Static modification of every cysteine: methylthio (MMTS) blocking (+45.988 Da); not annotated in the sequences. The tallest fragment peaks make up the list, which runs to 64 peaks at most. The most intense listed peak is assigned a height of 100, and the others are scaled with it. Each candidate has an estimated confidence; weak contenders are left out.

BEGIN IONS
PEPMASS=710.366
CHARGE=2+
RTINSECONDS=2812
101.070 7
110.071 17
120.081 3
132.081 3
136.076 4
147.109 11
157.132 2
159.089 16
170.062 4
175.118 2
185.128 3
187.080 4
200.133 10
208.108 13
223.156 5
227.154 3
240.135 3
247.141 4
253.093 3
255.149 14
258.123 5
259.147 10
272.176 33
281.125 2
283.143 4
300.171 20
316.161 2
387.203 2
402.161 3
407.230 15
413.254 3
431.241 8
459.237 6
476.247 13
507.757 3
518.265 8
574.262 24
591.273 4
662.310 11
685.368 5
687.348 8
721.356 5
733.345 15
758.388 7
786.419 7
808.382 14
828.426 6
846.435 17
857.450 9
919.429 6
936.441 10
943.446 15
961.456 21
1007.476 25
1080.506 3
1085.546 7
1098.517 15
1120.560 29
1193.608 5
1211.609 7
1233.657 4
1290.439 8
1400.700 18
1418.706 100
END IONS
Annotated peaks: 407.230: y3, 721.356: y6, 808.382: y7, 936.441: y8, 1007.476: y9, 1120.560: y10, 1233.657: y11, 300.171: b2, 413.254: b3, 518.265: y4-NH3, 919.429: y8-NH3, 272.176: a2, 402.161: int. QSGE, 101.070: imm. Q, 136.076: imm. Y, 159.089: imm. W
Putative peptide: WLLAQSGEQPYK
Estimated probability: 99%
Modifications: none | Share of listed intensity explained: 30% | Bonds covered: 7 of 11 | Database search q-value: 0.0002 | Source protein: NADH dehydrogenase [ubiquinone] iron-sulfur protein 5 (NDUFS5, A0AAD8FTC2) | Protein positions: 35-46 | Neutral mass: 1418.717 Da | Residues whose order the peaks leave open: G7-Q9, P10-K12

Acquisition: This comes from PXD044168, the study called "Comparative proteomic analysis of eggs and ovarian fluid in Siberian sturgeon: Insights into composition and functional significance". The origin of the sample is Acipenser baerii. Proteolysis was carried out with trypsin. Tandem mass spectra were obtained on Orbitrap Exploris 480.